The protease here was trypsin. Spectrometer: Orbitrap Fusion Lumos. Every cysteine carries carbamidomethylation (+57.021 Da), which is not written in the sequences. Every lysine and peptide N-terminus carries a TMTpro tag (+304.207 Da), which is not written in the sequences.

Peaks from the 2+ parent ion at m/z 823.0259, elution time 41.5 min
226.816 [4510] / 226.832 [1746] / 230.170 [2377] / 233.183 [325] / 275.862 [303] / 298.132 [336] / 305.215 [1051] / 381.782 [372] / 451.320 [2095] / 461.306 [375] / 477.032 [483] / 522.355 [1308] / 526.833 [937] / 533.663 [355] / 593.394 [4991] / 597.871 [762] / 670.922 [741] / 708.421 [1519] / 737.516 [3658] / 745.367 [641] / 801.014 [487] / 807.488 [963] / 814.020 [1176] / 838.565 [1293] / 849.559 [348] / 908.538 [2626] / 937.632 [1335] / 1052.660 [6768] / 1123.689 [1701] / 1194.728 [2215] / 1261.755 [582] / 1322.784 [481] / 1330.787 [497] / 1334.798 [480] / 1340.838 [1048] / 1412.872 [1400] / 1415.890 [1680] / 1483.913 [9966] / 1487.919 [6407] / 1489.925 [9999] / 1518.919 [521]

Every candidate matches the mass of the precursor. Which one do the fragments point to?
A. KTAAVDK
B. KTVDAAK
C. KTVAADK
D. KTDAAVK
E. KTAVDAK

Option B: KTVDAAK. Series b and y, matched ions: 7 for A, 14 for B, 9 for C, 7 for D and 9 for E.

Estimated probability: 99%
Identified fragments: {"y1": 451.32, "y2": 522.36, "y3": 593.39, "y4": 708.42, "y5": 807.49, "y6": 908.54, "b1": 737.52, "b2": 838.57, "b3": 937.63, "b4": 1052.66, "b4^2+": 526.83, "b5": 1123.69, "b6": 1194.73, "b6^2+": 597.87, "p-18^2+": 814.02, "intact tag": 305.22}